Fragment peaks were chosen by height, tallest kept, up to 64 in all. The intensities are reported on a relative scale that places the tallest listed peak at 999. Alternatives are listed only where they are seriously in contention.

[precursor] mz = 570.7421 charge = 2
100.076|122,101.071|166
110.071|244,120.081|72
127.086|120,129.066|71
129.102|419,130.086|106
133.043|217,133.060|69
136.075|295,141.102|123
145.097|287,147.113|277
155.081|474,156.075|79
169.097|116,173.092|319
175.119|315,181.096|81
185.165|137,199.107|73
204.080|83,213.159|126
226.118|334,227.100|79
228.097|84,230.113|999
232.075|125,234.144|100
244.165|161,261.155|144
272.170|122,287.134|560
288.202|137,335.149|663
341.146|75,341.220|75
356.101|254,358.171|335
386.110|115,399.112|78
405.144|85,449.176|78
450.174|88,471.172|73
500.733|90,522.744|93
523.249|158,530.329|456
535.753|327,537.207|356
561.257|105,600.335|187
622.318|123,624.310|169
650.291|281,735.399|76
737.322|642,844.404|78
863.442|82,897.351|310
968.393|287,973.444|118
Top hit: ATAC(cam)SLSDC(cam)R
ID confidence: firm, 99%
Competing matches: -
PTMs: carbamidomethylation on C4 and carbamidomethylation on C9; Formula: C42H73N15O18S2; Error: -0.3 ppm; Explained intensity: 36%; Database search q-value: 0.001; Order not shown by the fragments: A1-T2
Labelled peaks: 175.119 -> y1, 335.149 -> y2, 450.174 -> y3, 537.207 -> y4, 650.291 -> y5, 737.322 -> y6, 897.351 -> y7, 449.176 -> y7++, 968.393 -> y8, 173.092 -> b2, 155.081 -> b2-H2O, 226.118 -> b3-H2O, 145.097 -> a2, 133.043 -> immonium C(cam)

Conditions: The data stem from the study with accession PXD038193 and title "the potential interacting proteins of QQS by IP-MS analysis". Biological source: Arabidopsis thaliana. Sample details: material: anthers; time: flower stage 12-15; genotype: wild type; extract: anti-FLAG immunoprecipitation. The proteins had been digested by trypsin. MS instrument: LTQ | fragmentation: HCD.